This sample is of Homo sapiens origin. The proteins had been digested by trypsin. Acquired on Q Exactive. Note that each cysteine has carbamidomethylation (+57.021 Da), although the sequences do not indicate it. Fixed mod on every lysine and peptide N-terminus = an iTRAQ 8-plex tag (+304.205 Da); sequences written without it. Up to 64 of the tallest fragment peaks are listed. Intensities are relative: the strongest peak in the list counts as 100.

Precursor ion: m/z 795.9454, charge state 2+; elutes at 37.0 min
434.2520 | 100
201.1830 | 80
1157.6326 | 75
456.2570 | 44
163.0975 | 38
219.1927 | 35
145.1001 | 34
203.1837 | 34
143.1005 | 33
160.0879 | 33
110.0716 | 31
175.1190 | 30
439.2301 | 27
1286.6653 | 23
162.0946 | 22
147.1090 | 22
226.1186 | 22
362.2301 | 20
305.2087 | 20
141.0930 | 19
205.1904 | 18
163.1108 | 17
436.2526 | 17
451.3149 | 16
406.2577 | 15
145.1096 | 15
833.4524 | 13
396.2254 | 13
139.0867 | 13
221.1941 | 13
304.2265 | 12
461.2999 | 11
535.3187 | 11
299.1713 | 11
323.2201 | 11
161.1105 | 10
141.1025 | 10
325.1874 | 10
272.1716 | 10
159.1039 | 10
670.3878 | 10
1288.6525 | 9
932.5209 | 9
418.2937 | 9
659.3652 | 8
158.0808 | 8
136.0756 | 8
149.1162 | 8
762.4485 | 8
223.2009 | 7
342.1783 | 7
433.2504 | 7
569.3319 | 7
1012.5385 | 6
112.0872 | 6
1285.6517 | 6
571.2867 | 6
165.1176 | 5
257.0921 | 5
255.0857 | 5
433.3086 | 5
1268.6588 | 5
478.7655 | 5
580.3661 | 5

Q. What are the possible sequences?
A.
- EPQVYTLPPSR (99%)

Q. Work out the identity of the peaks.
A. imm(R-NH3) 112.0872, imm(Y) 136.0756, y1 175.1190, int(PQV) 325.1874, y3-NH3 342.1783, a1 406.2577, b1 434.2520, y4-NH3 439.2301, y4 456.2570, b3 659.3652, y6 670.3878, y7 833.4524, y8 932.5209, y10 1157.6326

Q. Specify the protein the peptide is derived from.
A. Immunoglobulin gamma-1 heavy chain (P0DOX5), residues 347 to 357; the same sequence is also encoded elsewhere (other genes: 3).

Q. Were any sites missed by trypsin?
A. The peptide contains none.

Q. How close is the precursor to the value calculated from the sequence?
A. Theoretical m/z = 795.9433, thus error = +2.7 ppm.

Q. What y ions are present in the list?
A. y1, y4, y6, y7, y8 and y10.